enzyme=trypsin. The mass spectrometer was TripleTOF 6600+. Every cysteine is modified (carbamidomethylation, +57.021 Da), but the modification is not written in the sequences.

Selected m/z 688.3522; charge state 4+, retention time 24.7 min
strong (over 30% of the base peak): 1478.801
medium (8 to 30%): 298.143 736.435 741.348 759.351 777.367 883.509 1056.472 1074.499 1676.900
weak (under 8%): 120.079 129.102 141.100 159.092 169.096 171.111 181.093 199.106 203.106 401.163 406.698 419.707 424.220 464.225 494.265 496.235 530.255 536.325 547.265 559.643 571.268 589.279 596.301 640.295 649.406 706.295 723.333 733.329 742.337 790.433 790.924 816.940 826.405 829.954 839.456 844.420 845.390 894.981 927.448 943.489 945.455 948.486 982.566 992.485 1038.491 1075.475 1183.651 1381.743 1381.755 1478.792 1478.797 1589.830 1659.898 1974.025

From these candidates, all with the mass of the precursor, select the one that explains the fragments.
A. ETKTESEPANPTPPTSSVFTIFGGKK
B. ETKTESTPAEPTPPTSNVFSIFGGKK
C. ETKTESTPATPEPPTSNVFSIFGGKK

B, i.e. ETKTESTPAEPTPPTSNVFSIFGGKK.

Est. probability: 99%
Labelled peaks: 536.325 [y5], 649.406 [y6], 736.435 [y7], 883.509 [y8], 982.566 [y9], 1183.651 [y11], 1381.743 [y13], 1478.801 [y14], 790.433 [y15++], 1676.900 [y16], 559.643 [y16+++], 1974.025 [y19], 589.279 [b5], 777.367 [b7], 945.455 [b9], 1074.499 [b10], 129.102 [y1-H2O], 1659.898 [y16-NH3], 829.954 [y16-H2O++], 571.268 [b5-H2O], 759.351 [b7-H2O], 927.448 [b9-H2O], 464.225 [b9-H2O++], 1056.472 [b10-H2O], 203.106 [a2], 199.106 [int(TP)], 298.143 [int(PAE)], 494.265 [int(PTPPT)], 120.079 [immonium F]